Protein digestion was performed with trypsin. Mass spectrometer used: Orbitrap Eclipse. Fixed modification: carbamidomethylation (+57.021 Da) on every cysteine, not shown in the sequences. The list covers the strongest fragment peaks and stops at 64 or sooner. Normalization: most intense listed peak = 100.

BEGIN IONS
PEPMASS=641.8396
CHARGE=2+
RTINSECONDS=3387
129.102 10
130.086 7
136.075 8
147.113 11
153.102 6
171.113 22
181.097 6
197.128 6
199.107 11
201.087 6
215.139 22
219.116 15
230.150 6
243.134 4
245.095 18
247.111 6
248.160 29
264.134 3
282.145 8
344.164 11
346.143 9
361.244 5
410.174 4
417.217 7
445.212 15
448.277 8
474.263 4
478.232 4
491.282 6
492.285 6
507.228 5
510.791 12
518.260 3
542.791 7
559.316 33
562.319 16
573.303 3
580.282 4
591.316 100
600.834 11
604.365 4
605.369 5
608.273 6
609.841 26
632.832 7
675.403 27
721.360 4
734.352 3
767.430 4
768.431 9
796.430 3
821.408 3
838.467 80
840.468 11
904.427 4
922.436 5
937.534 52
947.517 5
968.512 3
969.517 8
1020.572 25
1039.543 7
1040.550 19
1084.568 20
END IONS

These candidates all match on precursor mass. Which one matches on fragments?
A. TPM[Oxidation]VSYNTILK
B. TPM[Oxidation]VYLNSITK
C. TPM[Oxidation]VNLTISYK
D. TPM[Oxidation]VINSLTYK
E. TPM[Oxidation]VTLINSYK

B, peptide TPM[Oxidation]VYLNSITK.

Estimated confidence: 0.99
Interpreted peaks:
591.316: y10++
838.467: y7+
937.534: y8+
559.316: y10-CH4SO++
248.160: y2+
675.403: y6+
609.841: precursor-CH4SO++
1020.572: y9-CH4SO+
171.113: a2+
215.139: int IT
1084.568: y9+
245.095: int PM[Oxidation]
562.319: y5+
219.116: int M[Oxidation]V-CO
445.212: b4+
510.791: y9-CH4SO++
147.113: y1+
199.107: b2+
344.164: int PM[Oxidation]V
129.102: y1-H2O+
346.143: b3+
448.277: y4+
136.075: imm Y
282.145: b3-CH4SO+
632.832: precursor-H2O++
542.791: y9++
417.217: a4+
130.086: y1-NH3+
181.097: b2-H2O+
197.128: int IT-H2O
230.150: y2-H2O+
608.273: b5+
247.111: int M[Oxidation]V
922.436: b8+
361.244: y3+
507.228: int PM[Oxidation]VY
410.174: int M[Oxidation]VY
721.360: b6+
478.232: int YLNS
580.282: a5+
904.427: b8-H2O+
734.352: int PM[Oxidation]VYLN